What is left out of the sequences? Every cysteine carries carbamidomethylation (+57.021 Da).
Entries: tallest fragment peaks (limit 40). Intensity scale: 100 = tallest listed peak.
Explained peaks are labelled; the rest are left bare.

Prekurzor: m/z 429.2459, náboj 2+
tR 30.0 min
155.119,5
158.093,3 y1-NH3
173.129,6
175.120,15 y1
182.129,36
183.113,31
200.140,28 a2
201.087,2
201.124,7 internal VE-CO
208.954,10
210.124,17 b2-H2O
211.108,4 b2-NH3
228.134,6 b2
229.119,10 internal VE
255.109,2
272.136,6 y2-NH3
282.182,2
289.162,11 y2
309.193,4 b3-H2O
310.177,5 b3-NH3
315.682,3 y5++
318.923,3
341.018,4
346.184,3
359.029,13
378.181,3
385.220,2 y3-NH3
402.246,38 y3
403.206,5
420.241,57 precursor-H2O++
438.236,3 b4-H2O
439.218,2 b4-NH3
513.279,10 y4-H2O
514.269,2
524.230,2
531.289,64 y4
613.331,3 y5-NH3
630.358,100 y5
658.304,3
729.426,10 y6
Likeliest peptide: QVVELNR
Confidence in the match: secure
Mods: none
Chemical formula: C36H64N12O12
Calculated mass: 856.4767 Da
Error: +0.7 ppm
Share of listed intensity explained: 76%
Protein match: Photosystem II reaction center protein L (psbL, P32974)
Taxon: Chlamydomonas reinhardtii
Measured neutral mass: 856.477 Da
Order not shown by the fragments: none

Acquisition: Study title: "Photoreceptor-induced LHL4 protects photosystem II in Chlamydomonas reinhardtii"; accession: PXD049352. The origin of the sample is Chlamydomonas reinhardtii. The digestion used trypsin. Data were collected on Orbitrap Exploris 480.